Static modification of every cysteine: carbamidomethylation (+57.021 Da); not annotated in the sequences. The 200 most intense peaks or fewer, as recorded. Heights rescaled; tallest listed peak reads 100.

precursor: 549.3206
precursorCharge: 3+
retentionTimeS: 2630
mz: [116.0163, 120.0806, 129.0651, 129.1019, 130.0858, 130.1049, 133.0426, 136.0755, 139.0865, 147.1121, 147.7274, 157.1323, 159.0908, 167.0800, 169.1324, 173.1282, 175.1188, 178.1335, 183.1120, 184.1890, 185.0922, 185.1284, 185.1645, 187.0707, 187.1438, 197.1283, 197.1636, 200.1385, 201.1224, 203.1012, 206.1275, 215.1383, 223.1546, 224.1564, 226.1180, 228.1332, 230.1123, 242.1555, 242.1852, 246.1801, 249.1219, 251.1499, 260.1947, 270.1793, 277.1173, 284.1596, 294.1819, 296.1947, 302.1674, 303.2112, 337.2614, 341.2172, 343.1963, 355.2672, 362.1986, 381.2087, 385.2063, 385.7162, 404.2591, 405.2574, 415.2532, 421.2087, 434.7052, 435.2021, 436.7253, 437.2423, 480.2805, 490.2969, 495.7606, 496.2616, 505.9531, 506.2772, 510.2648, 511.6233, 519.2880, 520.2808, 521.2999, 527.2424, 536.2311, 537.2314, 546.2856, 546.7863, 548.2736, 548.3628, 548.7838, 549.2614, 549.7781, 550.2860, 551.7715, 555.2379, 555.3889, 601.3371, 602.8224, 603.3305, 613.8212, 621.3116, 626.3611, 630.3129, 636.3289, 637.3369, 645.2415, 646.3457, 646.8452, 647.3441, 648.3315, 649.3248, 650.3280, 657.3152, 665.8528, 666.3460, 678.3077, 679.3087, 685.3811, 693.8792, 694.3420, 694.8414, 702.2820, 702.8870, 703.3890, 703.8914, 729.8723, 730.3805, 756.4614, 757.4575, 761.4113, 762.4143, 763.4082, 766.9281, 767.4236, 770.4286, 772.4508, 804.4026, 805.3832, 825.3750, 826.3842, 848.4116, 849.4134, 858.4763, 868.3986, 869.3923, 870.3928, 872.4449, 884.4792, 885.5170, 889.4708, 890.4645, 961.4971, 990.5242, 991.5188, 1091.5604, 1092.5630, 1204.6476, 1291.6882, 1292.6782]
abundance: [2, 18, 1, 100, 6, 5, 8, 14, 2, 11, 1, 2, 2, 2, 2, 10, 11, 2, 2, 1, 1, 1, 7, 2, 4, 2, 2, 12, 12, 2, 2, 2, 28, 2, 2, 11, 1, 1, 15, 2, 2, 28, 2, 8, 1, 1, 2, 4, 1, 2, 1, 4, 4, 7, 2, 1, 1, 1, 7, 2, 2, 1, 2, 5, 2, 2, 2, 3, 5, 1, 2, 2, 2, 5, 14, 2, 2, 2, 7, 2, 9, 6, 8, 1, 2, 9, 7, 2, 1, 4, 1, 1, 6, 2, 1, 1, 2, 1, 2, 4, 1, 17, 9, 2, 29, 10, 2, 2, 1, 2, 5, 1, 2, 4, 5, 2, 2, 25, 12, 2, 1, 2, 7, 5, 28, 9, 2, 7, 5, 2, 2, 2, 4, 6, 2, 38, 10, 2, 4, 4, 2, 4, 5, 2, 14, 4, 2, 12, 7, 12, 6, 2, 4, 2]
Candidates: {"IKISLTTQLEDTKR": "99%"}
PTMs: none; Chemical formula: C71H128N20O24; Calculated monoisotopic mass: 1644.9410 Da; Matched intensity: 36%; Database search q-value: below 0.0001; Observed mass: 1644.940 Da
Fragment ions: y5 = 648.3315, y6 = 761.4113, y12++ = 702.8870, y11++ = 646.3457, b2 = 242.1852, y7 = 889.4708, y4 = 519.2880, y8 = 990.5242, y12++ isotope = 703.3890, y9 = 1091.5604, y1 = 175.1188, y6 isotope = 762.4143, y9++ = 546.2856, y11++ isotope = 646.8452, y3 = 404.2591, y8 isotope = 991.5188, y13++ = 766.9281, b3 = 355.2672, y10++ = 602.8224, y9 isotope = 1092.5630, y9++ isotope = 546.7863, y8++ = 495.7606, y13+++ = 511.6233, y13++ isotope = 767.4236, internal-TQL = 343.1963, y7-NH3 = 872.4449, y11 = 1291.6882, y11-H2O++ = 637.3369, y12-H2O++ = 693.8792, y7-NH3++ = 436.7253, y12++ 2nd isotope = 703.8914, y2 = 303.2112, internal-ISLT = 415.2532, y10 = 1204.6476, b3-H2O++ = 169.1324, y11++ 2nd isotope = 647.3441, internal-SLT-H2O = 284.1596, y5-H2O = 630.3129, b5 = 555.3889, y6++ = 381.2087, y8++ isotope = 496.2616, internal-SLT = 302.1674, b3-H2O = 337.2614
Likely co-fragmented peptide: HLPDDNLFK/2 at m/z 549.78, with y1 = 147.1121, b2 = 251.1499, y2 = 294.1819, y5 = 636.3289, b7 = 805.3832, y7 = 848.4116, y8 = 961.4971

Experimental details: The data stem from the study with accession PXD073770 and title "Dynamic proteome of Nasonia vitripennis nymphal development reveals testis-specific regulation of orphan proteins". The sample under study is from Nasonia vitripennis. The digesting enzyme was trypsin. The instrument used was Q Exactive HF.